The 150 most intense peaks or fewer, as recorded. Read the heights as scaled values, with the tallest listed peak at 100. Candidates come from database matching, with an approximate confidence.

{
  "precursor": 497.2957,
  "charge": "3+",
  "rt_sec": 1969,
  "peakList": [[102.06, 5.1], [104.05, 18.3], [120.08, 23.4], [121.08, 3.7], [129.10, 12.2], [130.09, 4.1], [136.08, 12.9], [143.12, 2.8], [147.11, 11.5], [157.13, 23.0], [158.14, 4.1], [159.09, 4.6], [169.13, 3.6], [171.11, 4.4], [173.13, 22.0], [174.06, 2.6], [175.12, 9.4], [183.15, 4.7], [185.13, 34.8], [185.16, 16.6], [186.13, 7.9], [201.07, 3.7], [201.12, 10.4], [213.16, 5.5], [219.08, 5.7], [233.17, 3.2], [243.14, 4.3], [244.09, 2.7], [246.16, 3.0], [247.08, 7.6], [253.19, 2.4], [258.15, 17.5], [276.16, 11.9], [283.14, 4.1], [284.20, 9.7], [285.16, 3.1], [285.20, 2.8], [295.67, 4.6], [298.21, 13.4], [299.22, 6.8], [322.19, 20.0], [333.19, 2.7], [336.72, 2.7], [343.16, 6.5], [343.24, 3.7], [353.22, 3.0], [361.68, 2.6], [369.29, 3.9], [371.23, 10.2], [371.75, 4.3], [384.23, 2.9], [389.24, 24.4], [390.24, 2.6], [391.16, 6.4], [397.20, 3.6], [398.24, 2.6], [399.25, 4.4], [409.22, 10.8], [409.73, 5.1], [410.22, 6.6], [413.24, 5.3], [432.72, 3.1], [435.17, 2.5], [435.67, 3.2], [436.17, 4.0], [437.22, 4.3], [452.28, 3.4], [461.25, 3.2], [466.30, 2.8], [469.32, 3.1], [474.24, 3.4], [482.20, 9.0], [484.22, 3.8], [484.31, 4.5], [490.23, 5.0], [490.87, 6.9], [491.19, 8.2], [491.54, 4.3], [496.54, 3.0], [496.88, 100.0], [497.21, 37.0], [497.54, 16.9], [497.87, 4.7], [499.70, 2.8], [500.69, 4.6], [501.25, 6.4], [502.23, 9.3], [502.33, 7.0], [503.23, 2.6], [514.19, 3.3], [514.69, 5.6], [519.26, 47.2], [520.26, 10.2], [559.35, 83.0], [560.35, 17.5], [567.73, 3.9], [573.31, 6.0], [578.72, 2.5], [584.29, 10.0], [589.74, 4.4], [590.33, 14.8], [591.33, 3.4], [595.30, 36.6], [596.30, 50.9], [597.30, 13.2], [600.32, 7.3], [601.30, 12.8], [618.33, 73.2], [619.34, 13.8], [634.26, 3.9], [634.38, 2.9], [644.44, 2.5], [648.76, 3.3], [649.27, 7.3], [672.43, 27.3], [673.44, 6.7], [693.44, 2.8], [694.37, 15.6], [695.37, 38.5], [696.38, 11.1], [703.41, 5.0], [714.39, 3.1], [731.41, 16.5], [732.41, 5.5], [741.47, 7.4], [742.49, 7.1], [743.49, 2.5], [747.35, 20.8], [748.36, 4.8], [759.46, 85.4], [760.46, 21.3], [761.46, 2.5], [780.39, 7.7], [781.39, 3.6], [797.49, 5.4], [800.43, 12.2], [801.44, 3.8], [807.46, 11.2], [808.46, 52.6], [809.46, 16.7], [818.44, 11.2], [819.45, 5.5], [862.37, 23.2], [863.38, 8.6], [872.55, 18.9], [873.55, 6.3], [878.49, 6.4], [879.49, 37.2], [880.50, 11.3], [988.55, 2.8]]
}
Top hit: KFNEVISLGLLEK
ID confidence: very high
Chemical formula: C69H116N16O20; Error: +6.8 ppm; Explained intensity: 45%; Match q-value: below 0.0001
What each peak is: 147.11 y1 +K | 276.16 y2 +E | 389.24 y3 +L | 502.33 y4 +L | 559.35 y5 +G | 672.43 y6 +L | 336.72 y6²⁺ | 759.46 y7 +S | 872.55 y8 +I | 519.26 b4 | 618.33 b5 +V | 731.41 b6 +I | 818.44 b7 +S | 988.55 b9 +LG | 129.10 y1-H2O | 130.09 y1-NH3 | 258.15 y2-H2O | 371.23 y3-H2O | 484.31 y4-H2O | 501.25 b4-H2O | 502.23 b4-NH3 | 600.32 b5-H2O | 601.30 b5-NH3 | 714.39 b6-NH3 | 800.43 b7-H2O | 590.33 a5 | 703.41 a6 | 143.12 internal LG-CO | 171.11 internal LG | 173.13 internal IS-CO | 185.16 internal VI-CO | 201.12 internal IS | 213.16 internal VI | 243.14 internal LE | 244.09 internal NE | 284.20 internal LGL | 343.16 internal NEV | 391.16 internal FNE | 413.24 internal GLLE | 490.23 internal FNEV | 102.06 imm. E | 120.08 imm. F | 121.08 imm. F iso1 | 285.20 internal LGL iso1 | 390.24 y3 iso1 | 503.23 b4-NH3 iso1 | 520.26 b4 iso1 | 560.35 y5 iso1 | 619.34 b5 iso1 | 673.44 y6 iso1 | 760.46 y7 iso1 | 761.46 y7 iso2 | 801.44 b7-H2O iso1 | 819.45 b7 iso1 | 873.55 y8 iso1
Another precursor seems to contribute: IALVWYAR [z=2] - 175.12 y1 | 185.13 b2 | 298.21 b3 | 595.30 y4 | 694.37 y5 | 807.46 y6 | 878.49 y7

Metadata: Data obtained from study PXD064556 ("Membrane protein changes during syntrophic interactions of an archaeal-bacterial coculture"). The study's record names Nitratidesulfovibrio vulgaris str. Hildenborough and Methanococcus maripaludis S2. Proteolysis was carried out with trypsin. MS2 spectra: HCD, acquired on Orbitrap Exploris 480.